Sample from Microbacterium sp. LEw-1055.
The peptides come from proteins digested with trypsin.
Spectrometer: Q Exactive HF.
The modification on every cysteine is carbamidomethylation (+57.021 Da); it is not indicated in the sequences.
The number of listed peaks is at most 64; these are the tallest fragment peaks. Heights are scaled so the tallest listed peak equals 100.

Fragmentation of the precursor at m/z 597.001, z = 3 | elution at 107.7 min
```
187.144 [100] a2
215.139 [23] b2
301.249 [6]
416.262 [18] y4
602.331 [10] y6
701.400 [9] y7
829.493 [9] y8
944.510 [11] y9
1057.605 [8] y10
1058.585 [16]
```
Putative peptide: TLVSSMIIDKVADALGR (90%)
Elemental formula: C77H137N21O25S; Calculated mass: 1787.9815 Da; Bonds covered: 7 of 16; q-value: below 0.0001